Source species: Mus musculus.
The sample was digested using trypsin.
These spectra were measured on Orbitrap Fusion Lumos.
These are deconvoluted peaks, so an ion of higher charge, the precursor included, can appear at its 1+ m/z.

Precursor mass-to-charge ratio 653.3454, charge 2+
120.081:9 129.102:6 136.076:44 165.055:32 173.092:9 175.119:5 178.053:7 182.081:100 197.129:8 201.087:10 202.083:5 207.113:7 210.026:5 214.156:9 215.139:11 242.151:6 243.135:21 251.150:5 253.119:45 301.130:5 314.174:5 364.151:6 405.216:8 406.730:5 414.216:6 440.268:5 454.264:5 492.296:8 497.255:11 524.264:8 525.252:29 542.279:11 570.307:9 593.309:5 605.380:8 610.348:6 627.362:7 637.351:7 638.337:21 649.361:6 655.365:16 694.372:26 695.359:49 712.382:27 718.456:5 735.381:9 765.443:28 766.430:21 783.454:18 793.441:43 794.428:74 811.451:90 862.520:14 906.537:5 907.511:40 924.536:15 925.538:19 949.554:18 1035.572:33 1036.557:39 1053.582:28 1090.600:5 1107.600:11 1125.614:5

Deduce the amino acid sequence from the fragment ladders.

Neutral mass 1304.676 Da (precursor m/z 653.3454, 2+).

Reading the b ions from the N-terminus, with a proton (1.007) as the start:
b2 242.151: +241.144 = tentatively L/I + Q, order unknown
b3 405.216: +163.065 = Y
b4 542.279: +137.063 = H
b5 655.365: +113.086 = L/I
b6 712.382: +57.017 = G
b7 811.451: +99.069 = V
b8 924.536: +113.085 = L/I
b9 1053.582: +129.046 = E
Final b -> MH+ less water: 234.09 = tentatively A + Y, or F + S, order unknown

Partial sequence: {241.144}YHLGVLE{234.09}. L is written for L/I.

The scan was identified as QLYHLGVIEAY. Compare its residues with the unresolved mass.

The gap of 241.144 is QL, calculated 241.143.
The gap of 234.09 is AY, calculated 234.100.
Total: 1304.676 Da calculated, 1304.676 Da from the precursor.

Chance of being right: 0.99
Labelled peaks: {"y1": 182.081, "y2": 253.119, "b2": 242.151, "b3": 405.216, "b4": 542.279, "b5": 655.365, "b6": 712.382, "b7": 811.451, "b8": 924.536, "b9": 1053.582, "y3-H2O": 364.151, "b4-H2O": 524.264, "b4-NH3": 525.252, "b5-H2O": 637.351, "b5-NH3": 638.337, "b6-H2O": 694.372, "b6-NH3": 695.359, "b7-H2O": 793.441, "b7-NH3": 794.428, "b8-H2O": 906.537, "b8-NH3": 907.511, "b8-NH3^2": 454.264, "b9-H2O": 1035.572, "b9-NH3": 1036.557, "b10-NH3": 1107.600, "a2": 214.156, "a5": 627.362, "a7": 783.454, "internal EA-CO": 173.092, "internal EA": 201.087, "internal IE-CO": 215.139, "internal IE": 243.135, "internal HL": 251.150, "internal YH": 301.130, "internal IEA": 314.174, "internal LYH": 414.216, "imm. Y": 136.076}